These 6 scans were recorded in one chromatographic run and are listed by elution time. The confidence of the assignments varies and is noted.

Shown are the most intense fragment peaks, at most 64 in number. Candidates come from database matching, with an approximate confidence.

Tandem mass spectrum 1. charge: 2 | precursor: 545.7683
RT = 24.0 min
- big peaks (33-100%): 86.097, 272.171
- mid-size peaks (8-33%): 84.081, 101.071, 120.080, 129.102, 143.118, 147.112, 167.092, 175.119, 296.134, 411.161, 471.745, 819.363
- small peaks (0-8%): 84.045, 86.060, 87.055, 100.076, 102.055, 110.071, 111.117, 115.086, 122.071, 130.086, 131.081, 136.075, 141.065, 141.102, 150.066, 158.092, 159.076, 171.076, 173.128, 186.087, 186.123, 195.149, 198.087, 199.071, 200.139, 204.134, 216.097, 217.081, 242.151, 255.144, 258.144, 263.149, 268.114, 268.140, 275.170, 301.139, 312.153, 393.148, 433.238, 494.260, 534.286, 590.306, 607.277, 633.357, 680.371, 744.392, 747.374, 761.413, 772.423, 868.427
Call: (cam)-HTDPVPDPR 35% or H(cam)TDPVPDPR 15%
Fragment assignments (best match):
175.119 y1
272.171 y2
680.371 y6
296.134 b2
411.161 b3
607.277 b5
819.363 b7
158.092 y1-NH3
255.144 y2-NH3
393.148 b3-H2O
167.092 a1
268.140 a2
312.153 int DPV
110.071 imm. H

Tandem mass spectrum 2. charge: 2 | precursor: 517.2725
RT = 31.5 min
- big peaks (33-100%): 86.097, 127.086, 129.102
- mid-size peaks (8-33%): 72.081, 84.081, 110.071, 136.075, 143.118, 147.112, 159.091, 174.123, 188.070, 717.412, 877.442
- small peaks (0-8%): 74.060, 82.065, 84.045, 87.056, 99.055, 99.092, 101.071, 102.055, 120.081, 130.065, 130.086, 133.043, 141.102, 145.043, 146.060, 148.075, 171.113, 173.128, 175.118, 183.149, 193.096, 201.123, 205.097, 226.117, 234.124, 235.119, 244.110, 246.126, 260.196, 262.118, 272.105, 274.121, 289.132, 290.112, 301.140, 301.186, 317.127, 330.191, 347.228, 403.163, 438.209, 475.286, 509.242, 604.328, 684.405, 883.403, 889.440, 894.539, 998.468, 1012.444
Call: (cam)-VC(cam)LEQSLK 75%
Fragment assignments:
147.112 y1
260.196 y2
347.228 y3
475.286 y4
604.328 y5
717.412 y6
877.442 y7
317.127 b2
130.086 y1-NH3
129.102 a1
289.132 a2
173.128 int SL-CO
201.123 int SL
246.126 int C(cam)L-CO
274.121 int C(cam)L
403.163 int C(cam)LE
72.081 imm. V
84.045 imm. E-H2O
84.081 imm. K-NH3
86.097 imm. L/I
101.071 imm. Q
102.055 imm. E
133.043 imm. C(cam)

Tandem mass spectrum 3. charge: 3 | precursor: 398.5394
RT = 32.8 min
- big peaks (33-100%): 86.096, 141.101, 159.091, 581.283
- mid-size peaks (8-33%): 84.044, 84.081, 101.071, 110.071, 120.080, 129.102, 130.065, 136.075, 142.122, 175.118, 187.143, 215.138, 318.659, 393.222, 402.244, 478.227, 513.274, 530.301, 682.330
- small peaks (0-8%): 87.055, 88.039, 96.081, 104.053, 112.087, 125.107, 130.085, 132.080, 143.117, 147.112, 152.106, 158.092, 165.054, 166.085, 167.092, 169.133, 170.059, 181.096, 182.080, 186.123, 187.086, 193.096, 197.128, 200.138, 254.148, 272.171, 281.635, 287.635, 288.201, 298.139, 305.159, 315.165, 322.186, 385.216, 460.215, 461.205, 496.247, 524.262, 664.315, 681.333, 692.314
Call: (cam)-KEYWQNLR 50% or KE(cam)YWQNLR 20%
Fragment assignments (best match):
175.118 y1
288.201 y2
402.244 y3
530.301 y4
186.123 b1
315.165 b2
478.227 b3
158.092 y1-NH3
385.216 y3-NH3
513.274 y4-NH3
298.139 b2-NH3
460.215 b3-H2O
461.205 b3-NH3
84.044 imm. E-H2O
84.081 imm. K-NH3
86.096 imm. L/I
87.055 imm. N
101.071 imm. Q
112.087 imm. R-NH3
136.075 imm. Y
159.091 imm. W

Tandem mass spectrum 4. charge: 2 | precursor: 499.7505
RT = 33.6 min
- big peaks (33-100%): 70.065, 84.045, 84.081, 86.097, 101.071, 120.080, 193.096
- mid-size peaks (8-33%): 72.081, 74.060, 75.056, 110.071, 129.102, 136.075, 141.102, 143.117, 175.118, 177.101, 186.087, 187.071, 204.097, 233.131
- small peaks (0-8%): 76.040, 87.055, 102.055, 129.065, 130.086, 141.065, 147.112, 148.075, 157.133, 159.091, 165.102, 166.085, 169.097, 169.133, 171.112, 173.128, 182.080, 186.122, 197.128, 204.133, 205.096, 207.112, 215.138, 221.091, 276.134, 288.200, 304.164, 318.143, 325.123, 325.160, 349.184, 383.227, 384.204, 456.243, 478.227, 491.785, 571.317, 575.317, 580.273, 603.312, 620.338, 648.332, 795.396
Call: (cam)-YKELGFQG 65%
Fragment assignments:
76.040 y1
204.097 y2
221.091 b1
349.184 b2
478.227 b3
648.332 b5
795.396 b6
186.087 y2-H2O
187.071 y2-NH3
193.096 a1
620.338 a5
84.045 imm. E-H2O
84.081 imm. K-NH3
86.097 imm. L/I
101.071 imm. Q
102.055 imm. E
120.080 imm. F
136.075 imm. Y

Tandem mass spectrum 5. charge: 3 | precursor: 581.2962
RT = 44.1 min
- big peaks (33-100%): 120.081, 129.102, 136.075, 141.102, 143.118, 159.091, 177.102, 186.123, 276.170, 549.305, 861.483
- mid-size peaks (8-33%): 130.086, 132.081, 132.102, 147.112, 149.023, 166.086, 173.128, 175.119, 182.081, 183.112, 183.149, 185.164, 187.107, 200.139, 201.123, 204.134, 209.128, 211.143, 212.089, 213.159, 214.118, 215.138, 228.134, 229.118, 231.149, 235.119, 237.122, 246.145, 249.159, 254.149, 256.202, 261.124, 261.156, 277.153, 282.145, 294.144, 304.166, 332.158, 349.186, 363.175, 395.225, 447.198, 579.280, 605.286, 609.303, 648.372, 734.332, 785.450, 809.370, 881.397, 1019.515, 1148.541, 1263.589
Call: (cam)-KYPYWPHQPIENL 80%
Fragment assignments:
132.102 y1
246.145 y2
186.123 b1
349.186 b2
609.303 b4
579.280 b8^2+
228.134 y2-H2O
229.118 y2-NH3
332.158 b2-NH3
363.175 int PHQ
809.370 int PYWPHQ
136.075 imm. Y
159.091 imm. W

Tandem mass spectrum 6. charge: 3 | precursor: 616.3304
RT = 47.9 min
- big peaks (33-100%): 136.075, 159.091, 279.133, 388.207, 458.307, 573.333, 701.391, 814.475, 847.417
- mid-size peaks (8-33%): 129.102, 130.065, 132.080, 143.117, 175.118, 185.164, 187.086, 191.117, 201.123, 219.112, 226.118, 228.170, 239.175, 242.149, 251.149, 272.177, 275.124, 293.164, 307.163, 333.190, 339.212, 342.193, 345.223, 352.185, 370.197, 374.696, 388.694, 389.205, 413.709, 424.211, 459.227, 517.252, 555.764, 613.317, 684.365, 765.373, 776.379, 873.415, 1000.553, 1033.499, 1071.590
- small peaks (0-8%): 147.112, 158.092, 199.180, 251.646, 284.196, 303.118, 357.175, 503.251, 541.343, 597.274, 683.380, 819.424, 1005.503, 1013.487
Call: IHHPQYAWLQDLGLR 99%
Formula: C86H127N25O21; Precursor error: +3.0 ppm
Fragment assignments:
175.118 y1
345.223 y3
458.307 y4
573.333 y5
701.391 y6
814.475 y7
1000.553 y8
1071.590 y9
251.149 b2
388.207 b3
613.317 b5
307.163 b5^2+
776.379 b6
388.694 b6^2+
847.417 b7
424.211 b7^2+
1033.499 b8
517.252 b8^2+
158.092 y1-NH3
683.380 y6-H2O
684.365 y6-NH3
342.193 y6-H2O^2+
370.197 b3-H2O
819.424 a7
1005.503 a8
226.118 int PQ
242.149 int LQ
275.124 int HH
284.196 int LGL
357.175 int LQD
136.075 imm. Y
159.091 imm. W

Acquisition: Sample conditions: material: liver. Digestion protease: trypsin. Frag. method: HCD.